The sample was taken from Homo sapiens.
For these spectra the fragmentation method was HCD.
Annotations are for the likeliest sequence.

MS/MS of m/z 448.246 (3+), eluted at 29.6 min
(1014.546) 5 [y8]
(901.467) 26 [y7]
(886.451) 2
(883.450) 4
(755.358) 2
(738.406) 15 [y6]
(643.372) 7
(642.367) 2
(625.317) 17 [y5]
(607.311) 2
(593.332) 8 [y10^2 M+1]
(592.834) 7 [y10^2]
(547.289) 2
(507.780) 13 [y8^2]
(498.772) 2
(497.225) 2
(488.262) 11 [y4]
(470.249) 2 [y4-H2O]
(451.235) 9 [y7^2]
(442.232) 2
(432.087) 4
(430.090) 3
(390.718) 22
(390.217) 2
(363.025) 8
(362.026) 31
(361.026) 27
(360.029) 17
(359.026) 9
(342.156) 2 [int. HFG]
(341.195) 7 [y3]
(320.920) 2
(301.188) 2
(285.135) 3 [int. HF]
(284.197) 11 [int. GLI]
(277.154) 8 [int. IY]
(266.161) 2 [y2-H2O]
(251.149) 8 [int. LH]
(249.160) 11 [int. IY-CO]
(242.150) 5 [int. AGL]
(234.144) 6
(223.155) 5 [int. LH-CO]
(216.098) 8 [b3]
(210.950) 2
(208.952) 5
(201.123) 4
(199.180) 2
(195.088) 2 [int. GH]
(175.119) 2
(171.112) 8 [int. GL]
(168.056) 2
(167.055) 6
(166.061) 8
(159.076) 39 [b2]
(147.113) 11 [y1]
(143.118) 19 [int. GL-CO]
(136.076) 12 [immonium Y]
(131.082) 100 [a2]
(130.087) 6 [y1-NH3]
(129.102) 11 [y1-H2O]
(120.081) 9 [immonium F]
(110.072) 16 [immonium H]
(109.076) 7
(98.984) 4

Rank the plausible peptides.
SAGLIYLHFGHK, probability 0.99

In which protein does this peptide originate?
MYG1 exonuclease (MYG1, Q9HB07), residues 131 to 142.

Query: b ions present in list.
b2 and b3.